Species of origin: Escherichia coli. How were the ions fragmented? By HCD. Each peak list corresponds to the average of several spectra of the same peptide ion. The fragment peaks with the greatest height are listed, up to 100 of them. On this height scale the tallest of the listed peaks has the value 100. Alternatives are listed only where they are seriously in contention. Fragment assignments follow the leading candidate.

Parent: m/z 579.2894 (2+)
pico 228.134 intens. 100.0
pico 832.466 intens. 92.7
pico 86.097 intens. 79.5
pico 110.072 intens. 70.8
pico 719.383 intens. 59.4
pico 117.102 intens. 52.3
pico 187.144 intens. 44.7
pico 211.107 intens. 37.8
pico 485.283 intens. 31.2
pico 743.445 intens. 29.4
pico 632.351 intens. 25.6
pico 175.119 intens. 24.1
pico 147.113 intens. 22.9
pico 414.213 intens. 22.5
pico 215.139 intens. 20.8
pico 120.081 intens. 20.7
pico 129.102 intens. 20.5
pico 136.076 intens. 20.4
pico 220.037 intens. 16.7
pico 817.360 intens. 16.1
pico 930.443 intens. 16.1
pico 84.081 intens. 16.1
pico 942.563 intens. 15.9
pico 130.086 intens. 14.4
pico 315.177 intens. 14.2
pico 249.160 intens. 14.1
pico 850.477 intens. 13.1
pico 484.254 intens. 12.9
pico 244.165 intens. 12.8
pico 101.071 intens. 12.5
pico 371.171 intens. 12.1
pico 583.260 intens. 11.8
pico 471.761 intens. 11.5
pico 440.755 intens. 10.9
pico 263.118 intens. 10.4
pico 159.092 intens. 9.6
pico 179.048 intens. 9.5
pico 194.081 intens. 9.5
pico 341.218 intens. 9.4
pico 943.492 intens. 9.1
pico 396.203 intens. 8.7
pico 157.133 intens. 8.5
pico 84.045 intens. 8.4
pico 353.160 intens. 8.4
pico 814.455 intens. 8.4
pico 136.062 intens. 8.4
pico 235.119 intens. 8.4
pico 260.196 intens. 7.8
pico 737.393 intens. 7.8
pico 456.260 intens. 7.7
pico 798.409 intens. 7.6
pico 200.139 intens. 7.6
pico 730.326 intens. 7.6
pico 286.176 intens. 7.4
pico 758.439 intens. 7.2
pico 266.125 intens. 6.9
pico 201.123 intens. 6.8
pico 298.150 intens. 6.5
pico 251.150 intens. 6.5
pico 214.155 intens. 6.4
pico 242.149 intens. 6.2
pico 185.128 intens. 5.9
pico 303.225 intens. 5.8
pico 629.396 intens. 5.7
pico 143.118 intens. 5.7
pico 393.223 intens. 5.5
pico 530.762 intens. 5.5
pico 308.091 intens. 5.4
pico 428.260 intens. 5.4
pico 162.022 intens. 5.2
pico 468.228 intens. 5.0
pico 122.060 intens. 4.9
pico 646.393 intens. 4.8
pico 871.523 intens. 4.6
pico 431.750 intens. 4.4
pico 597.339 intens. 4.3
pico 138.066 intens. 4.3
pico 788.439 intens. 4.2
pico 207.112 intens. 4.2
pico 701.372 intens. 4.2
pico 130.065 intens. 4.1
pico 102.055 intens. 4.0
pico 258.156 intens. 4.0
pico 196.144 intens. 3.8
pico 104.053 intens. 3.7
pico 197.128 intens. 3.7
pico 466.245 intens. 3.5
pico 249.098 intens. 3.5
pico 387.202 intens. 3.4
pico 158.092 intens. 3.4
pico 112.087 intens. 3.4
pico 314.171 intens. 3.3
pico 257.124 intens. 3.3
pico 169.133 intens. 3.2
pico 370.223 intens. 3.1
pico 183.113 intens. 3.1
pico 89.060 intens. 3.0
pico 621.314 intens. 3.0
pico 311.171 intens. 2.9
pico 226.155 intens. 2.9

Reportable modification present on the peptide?
Yes, the peptide carries phosphorylation on T9.

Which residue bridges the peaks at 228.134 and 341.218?
With a residue mass of 113.084, leucine or isoleucine (L/I) matches the gap of 113.084.

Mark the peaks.
175.119 → y1
583.260 → y5
730.326 → y6
817.360 → y7
930.443 → y8
228.134 → b2
341.218 → b3
158.092 → y1-NH3
258.156 → y2-H3PO4
315.177 → y3-H3PO4
485.283 → y5-H3PO4
719.383 → y7-H3PO4
832.466 → y8-H3PO4
211.107 → b2-NH3
200.139 → a2
183.113 → int. LS-H2O
201.123 → int. LS
214.155 → int. QL-CO
242.149 → int. QL
84.045 → immonium Q-NH3
86.097 → immonium L/I
101.071 → immonium Q
112.087 → immonium R-NH3
120.081 → immonium F

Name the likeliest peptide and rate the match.
VQLSFGIGT[Phospho]R
Confidence: 0.99

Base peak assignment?
The ion b2 gives the peak at m/z 228.134; it corresponds to the first 2 residues (VQ), charge 1+.

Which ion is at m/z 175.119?
The ion y1 gives the peak at m/z 175.119; it corresponds to the last residue (R), charge 1+.

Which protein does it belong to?
Nicotinate phosphoribosyltransferase (pncB, P18133), residues 332 to 341.

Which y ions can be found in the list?
y1, y5, y6, y7 and y8.